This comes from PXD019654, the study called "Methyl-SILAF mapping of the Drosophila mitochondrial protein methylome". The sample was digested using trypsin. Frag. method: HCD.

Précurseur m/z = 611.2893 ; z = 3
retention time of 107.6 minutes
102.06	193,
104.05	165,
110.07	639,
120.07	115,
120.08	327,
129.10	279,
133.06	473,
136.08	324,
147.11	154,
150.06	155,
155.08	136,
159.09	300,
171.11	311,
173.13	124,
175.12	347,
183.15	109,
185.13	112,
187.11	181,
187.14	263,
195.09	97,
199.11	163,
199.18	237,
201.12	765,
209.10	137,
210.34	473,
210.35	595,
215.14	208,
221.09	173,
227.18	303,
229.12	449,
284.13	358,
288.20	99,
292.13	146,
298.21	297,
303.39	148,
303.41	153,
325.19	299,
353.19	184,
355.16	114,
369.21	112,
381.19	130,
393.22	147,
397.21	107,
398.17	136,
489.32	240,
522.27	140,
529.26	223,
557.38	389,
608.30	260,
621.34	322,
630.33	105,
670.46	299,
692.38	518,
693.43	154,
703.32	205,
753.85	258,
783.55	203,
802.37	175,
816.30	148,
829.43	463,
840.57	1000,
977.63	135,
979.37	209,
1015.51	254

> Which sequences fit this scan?
VEPTDGSMWHAVEFAR
Chance of being right: 99%

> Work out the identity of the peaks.
175.12 y1; 393.22 y3; 522.27 y4; 621.34 y5; 692.38 y6; 829.43 y7; 1015.51 y8; 703.32 y12^2; 753.85 y13^2; 802.37 y14^2; 229.12 b2; 201.12 a2; 102.06 Imm-E; 104.05 Imm-M; 110.07 Imm-H; 120.08 Imm-F; 159.09 Imm-W